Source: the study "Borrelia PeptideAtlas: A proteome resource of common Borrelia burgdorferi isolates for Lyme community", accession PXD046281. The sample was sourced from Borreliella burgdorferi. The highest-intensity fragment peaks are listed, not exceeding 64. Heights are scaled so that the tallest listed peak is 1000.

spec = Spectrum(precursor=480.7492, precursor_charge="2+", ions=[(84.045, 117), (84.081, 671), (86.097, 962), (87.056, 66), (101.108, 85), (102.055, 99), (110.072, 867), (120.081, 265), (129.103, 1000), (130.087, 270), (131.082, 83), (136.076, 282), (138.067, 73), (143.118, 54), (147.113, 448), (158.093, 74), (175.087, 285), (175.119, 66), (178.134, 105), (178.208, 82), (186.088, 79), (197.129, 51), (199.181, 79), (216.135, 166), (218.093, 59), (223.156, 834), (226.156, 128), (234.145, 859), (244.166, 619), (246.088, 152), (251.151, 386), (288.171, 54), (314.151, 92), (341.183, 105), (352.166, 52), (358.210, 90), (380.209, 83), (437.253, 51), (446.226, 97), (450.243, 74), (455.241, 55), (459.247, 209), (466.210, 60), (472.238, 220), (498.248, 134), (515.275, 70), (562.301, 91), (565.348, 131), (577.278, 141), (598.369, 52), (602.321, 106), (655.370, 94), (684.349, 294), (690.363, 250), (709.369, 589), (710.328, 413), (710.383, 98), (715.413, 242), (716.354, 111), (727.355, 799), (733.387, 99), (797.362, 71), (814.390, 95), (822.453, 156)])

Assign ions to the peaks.
y1 147.11 | y2 234.15 | y5 577.28 | y6 690.36 | b6 727.36 | b7 814.39 | y1-H2O 129.10 | y1-NH3 130.09 | y2-H2O 216.14 | b6-NH3 710.33 | b7-NH3 797.36 | precursor-NH3++ 472.24 | imm(K-NH3) 84.08 | imm(L/I) 86.10 | imm(K) 101.11

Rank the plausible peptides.
(+42.01)-N(+0.98)LILDDSK, probability 99%

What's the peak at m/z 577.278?
The signal at m/z 577.278 corresponds to y5, namely the last 5 residues (LDDSK), charge 1+.

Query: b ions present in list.
b6 and b7.

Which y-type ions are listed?
y1, y2, y5 and y6.